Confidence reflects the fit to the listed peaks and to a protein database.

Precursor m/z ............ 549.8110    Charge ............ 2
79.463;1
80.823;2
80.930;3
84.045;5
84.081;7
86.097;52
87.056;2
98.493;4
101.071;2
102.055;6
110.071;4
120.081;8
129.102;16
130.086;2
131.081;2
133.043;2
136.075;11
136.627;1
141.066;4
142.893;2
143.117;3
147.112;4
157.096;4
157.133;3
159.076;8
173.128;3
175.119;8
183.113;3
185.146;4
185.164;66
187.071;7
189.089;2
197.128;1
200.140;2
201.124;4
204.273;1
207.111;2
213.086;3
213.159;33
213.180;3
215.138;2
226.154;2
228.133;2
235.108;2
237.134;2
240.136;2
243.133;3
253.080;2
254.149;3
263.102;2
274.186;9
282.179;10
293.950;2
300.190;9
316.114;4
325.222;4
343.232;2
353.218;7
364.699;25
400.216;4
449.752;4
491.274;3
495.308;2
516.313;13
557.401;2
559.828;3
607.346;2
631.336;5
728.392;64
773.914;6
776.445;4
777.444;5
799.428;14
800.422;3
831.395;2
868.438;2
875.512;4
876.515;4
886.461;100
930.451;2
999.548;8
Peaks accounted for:
y1	175.119
y2	274.186
y4	516.313
y5	631.336
y6	728.392
y6++	364.699
y7	799.428
y7++	400.216
y8	886.461
y9	999.548
b2	213.159
b3	300.190
y9-H2O++	491.274
b3-H2O	282.179
b4-H2O	353.218
a2	185.164
internal-SA-CO	131.081
internal-SA-H2O	141.066
internal-SA	159.076
internal-LS-CO	173.128
internal-LS-H2O	183.113
internal-LS	201.124
internal-PD	213.086
internal-LE-CO	215.138
internal-LE	243.133
immonium E-H2O	84.045
immonium L/I	86.097
immonium E	102.055
Proposed sequence: VLSAPDLEVR, 0.99
Modified residues: none
Molecular formula: C48H83N13O16
Bonds covered: 8 of 9
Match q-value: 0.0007
Measured neutral mass: 1097.607 Da
Order not shown by the fragments: L7-E8

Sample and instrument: Enzyme: trypsin. MS/MS on Q Exactive HF, fragmentation by HCD.